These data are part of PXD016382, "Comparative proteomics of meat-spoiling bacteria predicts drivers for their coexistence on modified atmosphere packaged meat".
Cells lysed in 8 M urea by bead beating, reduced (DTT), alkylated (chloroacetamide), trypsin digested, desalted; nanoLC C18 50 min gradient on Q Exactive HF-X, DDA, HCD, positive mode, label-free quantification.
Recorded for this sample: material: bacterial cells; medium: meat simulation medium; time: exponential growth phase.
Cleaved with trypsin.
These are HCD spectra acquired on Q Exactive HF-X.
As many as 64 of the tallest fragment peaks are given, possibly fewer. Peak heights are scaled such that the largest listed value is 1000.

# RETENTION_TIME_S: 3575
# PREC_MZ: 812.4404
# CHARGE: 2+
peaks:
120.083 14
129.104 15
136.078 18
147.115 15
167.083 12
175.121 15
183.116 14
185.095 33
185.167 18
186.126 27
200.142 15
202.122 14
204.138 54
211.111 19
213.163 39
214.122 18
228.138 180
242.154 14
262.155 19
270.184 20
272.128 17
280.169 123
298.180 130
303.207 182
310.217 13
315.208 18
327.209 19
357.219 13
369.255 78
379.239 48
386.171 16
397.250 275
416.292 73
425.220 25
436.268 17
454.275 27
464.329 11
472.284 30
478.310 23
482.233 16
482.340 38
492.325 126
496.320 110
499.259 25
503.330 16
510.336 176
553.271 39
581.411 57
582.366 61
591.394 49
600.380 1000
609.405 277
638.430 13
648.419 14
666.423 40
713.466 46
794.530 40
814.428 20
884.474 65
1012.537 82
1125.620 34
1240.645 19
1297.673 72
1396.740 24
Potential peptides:
* INVGDIQAFIQYSR | 99%
Modified residues: none | Precursor error: +15.1 ppm | Bonds covered: 9 of 13 | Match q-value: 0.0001 | Organism: Brochothrix thermosphacta
Peak labels: 120.083 [Imm-F] | 136.078 [Imm-Y] | 175.121 [y1] | 200.142 [a2] | 211.111 [b2-NH3] | 228.138 [b2] | 262.155 [y2] | 327.209 [b3] | 425.220 [y3] | 482.233 [b5-NH3] | 499.259 [b5] | 884.474 [y7] | 1012.537 [y8] | 1125.620 [y9] | 1240.645 [y10] | 1297.673 [y11] | 1396.740 [y12]